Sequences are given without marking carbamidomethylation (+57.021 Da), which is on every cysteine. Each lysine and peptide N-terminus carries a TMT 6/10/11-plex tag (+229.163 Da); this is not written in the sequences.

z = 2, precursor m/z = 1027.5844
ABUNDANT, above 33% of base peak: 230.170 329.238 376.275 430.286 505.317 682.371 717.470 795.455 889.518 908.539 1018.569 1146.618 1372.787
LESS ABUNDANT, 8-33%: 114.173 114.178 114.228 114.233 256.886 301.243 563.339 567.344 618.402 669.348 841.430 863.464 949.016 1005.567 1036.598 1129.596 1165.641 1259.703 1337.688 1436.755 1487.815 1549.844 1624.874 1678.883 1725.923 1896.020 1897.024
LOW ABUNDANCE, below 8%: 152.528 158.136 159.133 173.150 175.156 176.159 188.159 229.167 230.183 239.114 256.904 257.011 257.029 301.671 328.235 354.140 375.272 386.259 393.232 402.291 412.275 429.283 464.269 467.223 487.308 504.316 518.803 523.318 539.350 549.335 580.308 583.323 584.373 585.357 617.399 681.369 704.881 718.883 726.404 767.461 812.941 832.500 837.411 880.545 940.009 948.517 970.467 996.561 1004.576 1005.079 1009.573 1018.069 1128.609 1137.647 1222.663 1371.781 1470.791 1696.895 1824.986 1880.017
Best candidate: VTHDLIQEGDVIEK
How sure: secure, 99%
Mods: only the fixed ones
Monoisotopic mass: 2053.1461 Da
Error: +4.0 ppm
Intensity explained: 77%
Neutral mass: 2053.154 Da
Peak assignments: {"376.275": "y1 +K", "505.317": "y2 +E", "618.402": "y3 +I", "717.470": "y4 +V", "832.500": "y5 +D", "889.518": "y6 +G", "1018.569": "y7 +E", "1146.618": "y8 +Q", "1259.703": "y9 +I", "1372.787": "y10 +L", "1487.815": "y11 +D", "1624.874": "y12 +H", "812.941": "y12++", "1725.923": "y13 +T", "863.464": "y13++", "329.238": "b1 +V", "430.286": "b2 +T", "567.344": "b3 +H", "682.371": "b4 +D", "795.455": "b5 +L", "908.539": "b6 +I", "1036.598": "b7 +Q", "518.803": "b7++", "1165.641": "b8 +E", "583.323": "b8++", "1222.663": "b9 +G", "1337.688": "b10 +D", "669.348": "b10++", "1436.755": "b11 +V", "718.883": "b11++", "1549.844": "b12 +I", "1678.883": "b13 +E", "487.308": "y2-H2O", "1128.609": "y8-H2O", "1129.596": "y8-NH3", "1470.791": "y11-NH3", "412.275": "b2-H2O", "549.335": "b3-H2O", "301.243": "a1", "402.291": "a2", "539.350": "a3", "767.461": "a5", "880.545": "a6", "1137.647": "a8", "239.114": "TH internal", "354.140": "THD internal", "467.223": "THDL internal", "230.170": "intact tag"}

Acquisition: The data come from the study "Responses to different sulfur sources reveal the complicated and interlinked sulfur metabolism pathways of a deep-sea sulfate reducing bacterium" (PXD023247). Species of origin: Oceanidesulfovibrio marinus. Experimental condition: run type: fraction series; strain: CS1; material: cells. Proteolysis: trypsin. Peptides were fragmented with HCD and the spectra were recorded on Q Exactive Plus.